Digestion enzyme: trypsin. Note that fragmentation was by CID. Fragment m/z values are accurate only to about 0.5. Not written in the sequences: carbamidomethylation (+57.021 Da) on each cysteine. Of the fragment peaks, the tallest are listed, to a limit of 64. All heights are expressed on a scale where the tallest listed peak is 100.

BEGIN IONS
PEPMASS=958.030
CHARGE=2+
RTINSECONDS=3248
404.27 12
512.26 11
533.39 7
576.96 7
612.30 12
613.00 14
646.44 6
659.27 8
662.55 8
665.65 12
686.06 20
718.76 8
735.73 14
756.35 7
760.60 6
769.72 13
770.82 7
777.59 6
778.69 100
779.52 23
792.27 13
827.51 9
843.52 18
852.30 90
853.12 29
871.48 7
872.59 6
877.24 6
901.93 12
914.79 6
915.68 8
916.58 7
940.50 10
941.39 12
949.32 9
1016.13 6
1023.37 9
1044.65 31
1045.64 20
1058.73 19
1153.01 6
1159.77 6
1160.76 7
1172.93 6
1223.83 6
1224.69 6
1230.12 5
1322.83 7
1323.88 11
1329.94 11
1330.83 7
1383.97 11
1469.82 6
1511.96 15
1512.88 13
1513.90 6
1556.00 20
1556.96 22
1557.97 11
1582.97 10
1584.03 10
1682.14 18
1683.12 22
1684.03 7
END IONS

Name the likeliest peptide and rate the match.
IVFPEGLDERILEAVSK 0.99

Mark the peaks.
* 404.27 = y4
* 533.39 = y5 +E
* 646.44 = y6 +L
* 915.68 = y8 +RI
* 1044.65 = y9 +E
* 1159.77 = y10 +D
* 1329.94 = y12 +GL
* 665.65 = y12(2+)
* 1556.00 = y14 +PE
* 778.69 = y14(2+)
* 852.30 = y15(2+) +F
* 901.93 = y16(2+) +V
* 871.48 = b8
* 1511.96 = b13
* 1582.97 = b14 +A
* 792.27 = b14(2+)
* 1682.14 = b15 +V
* 769.72 = y14-H2O(2+)
* 949.32 = p-H2O(2+)
* 1045.64 = y9 isotope
* 1330.83 = y12 isotope
* 1512.88 = b13 isotope
* 1556.96 = y14 isotope
* 1584.03 = b14 isotope
* 1683.12 = b15 isotope

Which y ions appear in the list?
y4, y5, y6, y8, y9, y10, y12, y14, y15 and y16.